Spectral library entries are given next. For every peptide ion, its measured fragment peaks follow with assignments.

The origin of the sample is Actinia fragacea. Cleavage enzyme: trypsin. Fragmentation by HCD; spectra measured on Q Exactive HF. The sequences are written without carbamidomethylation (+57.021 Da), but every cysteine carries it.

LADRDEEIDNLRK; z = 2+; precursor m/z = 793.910
101.071: 2,
129.066: 2,
129.103: 7 = y1-H2O,
130.087: 3 = y1-NH3,
147.113: 8 = y1,
159.092: 2,
169.061: 3,
175.119: 3,
182.461: 2,
185.129: 2 = b2,
186.087: 6,
198.472: 4,
198.483: 2,
198.598: 3,
216.099: 3,
218.097: 2,
243.109: 8,
246.091: 4,
258.146: 5,
275.172: 2,
276.157: 6,
286.151: 3,
297.120: 3,
314.148: 2,
314.171: 3,
375.225: 5,
376.220: 3,
377.131: 5,
388.167: 2,
402.247: 5,
404.125: 2,
474.264: 2,
513.316: 2 = y4-NH3,
530.342: 21 = y4,
571.284: 6 = b5,
580.289: 4,
635.828: 2 = y10-NH3(2+),
644.337: 17 = y10(2+),
693.342: 2 = y11-NH3(2+),
700.325: 2 = b6,
717.381: 2,
720.857: 13 = b12(2+),
729.863: 100,
758.452: 3 = y6,
763.893: 2,
765.355: 3,
774.400: 12,
776.393: 4,
784.906: 18 = prec-H2O(2+),
785.401: 30 = prec-NH3(2+),
829.368: 3 = b7,
871.395: 2,
873.463: 2,
887.493: 2 = y7,
930.488: 14,
1016.537: 3 = y8,
1057.479: 20 = b9,
1059.531: 8,
1131.558: 3 = y9,
1170.561: 3,
1171.521: 2 = b10,
1272.651: 2,
1274.625: 7,
1402.687: 4 = y11
Reliability: 0.99

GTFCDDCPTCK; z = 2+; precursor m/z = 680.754
101.071: 4,
102.056: 3,
110.072: 7,
113.071: 5,
120.081: 100 = F immonium,
129.103: 22 = y1-H2O,
130.087: 7 = y1-NH3,
131.082: 8 = a2,
133.043: 18 = C(cam) immonium,
136.076: 6,
141.066: 3 = b2-H2O,
143.118: 3,
147.113: 13 = y1,
159.077: 10 = b2,
165.103: 18,
171.076: 2,
175.119: 11,
187.144: 7,
195.113: 3,
199.107: 3 = int PT,
204.135: 3,
210.974: 6,
212.139: 3,
215.139: 3,
221.129: 7,
244.108: 3,
260.139: 6,
274.188: 8,
276.065: 3 = int CD,
276.171: 3,
278.113: 5,
280.111: 3 = int FC-CO,
288.135: 18 = b3-H2O,
305.182: 3,
307.144: 20 = y2,
308.108: 8 = int FC,
341.128: 3 = int CPT-H2O,
359.137: 4 = int CPT,
391.093: 7 = int CDD,
407.155: 5,
408.192: 7 = y3,
418.174: 3,
487.234: 7 = y4-H2O,
505.245: 40 = y4,
528.182: 8 = y8(2+),
538.161: 3 = int FCDD,
551.120: 3 = int CDDC,
555.185: 2,
601.717: 3 = y9(2+),
602.218: 3 = y9(2+) isotope,
616.334: 5,
648.246: 3 = y5-NH3,
662.346: 4,
663.306: 8,
665.276: 25 = y5,
780.302: 17 = y6,
862.898: 4,
877.315: 3 = y7-H2O,
895.328: 41 = y7,
1037.342: 3 = y8-H2O,
1038.328: 5 = y8-NH3,
1055.358: 43 = y8,
1202.430: 11 = y9,
1203.416: 6
Reliability: 0.99

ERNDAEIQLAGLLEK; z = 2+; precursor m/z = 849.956
101.071: 12 = Q immonium,
102.055: 8 = a1,
120.081: 15,
129.103: 47 = y1-H2O,
130.087: 27 = y1-NH3,
136.076: 9,
147.113: 69 = y1,
179.049: 10,
210.217: 17,
212.483: 9,
212.608: 7,
215.140: 8 = int EI-CO,
228.135: 8,
240.135: 19,
242.150: 25 = int IQ,
243.134: 19 = int EI,
258.145: 52 = y2-H2O,
269.125: 9 = b2-NH3,
270.181: 9,
276.156: 65 = y2,
286.151: 7 = b2,
292.132: 8,
355.234: 7 = int IQL,
389.240: 79 = y3,
391.235: 9,
414.695: 7 = b7(2+),
478.725: 40 = b8(2+),
502.323: 16 = y4,
515.221: 42 = b4,
535.267: 32 = b9(2+),
542.754: 7,
559.345: 48 = y5,
570.787: 25 = b10(2+),
586.259: 7 = b5,
599.295: 53 = b11(2+),
629.378: 20,
630.382: 44 = y6,
655.838: 10 = b12(2+),
715.299: 30 = b6,
743.463: 21 = y7,
785.432: 21 = y14(2+),
800.392: 8 = a7,
828.385: 33 = b7,
832.437: 8,
840.949: 68 = prec-H2O(2+),
871.529: 12 = y8,
938.433: 8 = b8-H2O,
956.443: 57 = b8,
984.608: 15 = y9,
1008.473: 9,
1041.533: 18 = a9,
1069.526: 43 = b9,
1112.567: 12 = a10,
1140.566: 44 = b10,
1179.567: 8 = b11-H2O,
1180.566: 8 = b11-NH3,
1184.690: 22 = y11,
1197.584: 100 = b11,
1282.674: 28 = a12,
1310.670: 68 = b12,
1395.762: 19 = a13,
1423.752: 49 = b13,
1524.805: 9 = a14,
1552.796: 44 = b14
Reliability: 0.99

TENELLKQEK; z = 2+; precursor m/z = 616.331
101.072: 10 = Q immonium,
102.056: 13 = E immonium,
110.072: 15,
120.081: 9,
129.066: 8,
129.103: 100 = y1-H2O,
130.087: 21 = y1-NH3,
133.043: 7,
136.076: 10,
140.071: 6,
147.113: 38 = y1,
159.077: 5,
168.066: 7,
178.065: 9,
185.092: 9,
186.124: 6,
200.140: 8,
201.087: 7,
201.124: 8,
203.103: 52 = a2,
204.135: 6,
210.123: 10,
213.088: 6 = b2-H2O,
218.150: 11,
226.083: 8 = int EN-H2O,
229.119: 9,
231.098: 37 = b2,
240.098: 13 = int QE-H2O,
244.094: 13 = int EN,
258.109: 5 = int QE,
258.145: 8 = y2-H2O,
261.157: 6,
276.155: 7 = y2,
345.141: 7 = b3,
357.177: 12 = int NEL,
386.204: 11 = y3-H2O,
387.188: 10 = y3-NH3,
404.214: 14 = y3,
474.184: 11 = b4,
501.284: 17 = y8(2+),
518.257: 5,
532.309: 24 = y4,
556.801: 6 = y9-H2O(2+),
565.807: 7 = y9(2+),
586.308: 12,
588.271: 7,
599.298: 7,
607.321: 6 = prec-H2O(2+),
607.824: 10,
608.317: 6,
619.302: 12,
645.393: 26 = y5,
674.362: 5,
732.388: 7,
758.478: 18 = y6,
819.423: 11,
832.380: 7,
887.519: 12 = y7,
957.464: 6,
984.536: 9 = y8-NH3,
1001.563: 32 = y8,
1004.530: 5,
1085.547: 7 = b9,
1102.552: 8
Reliability: 0.99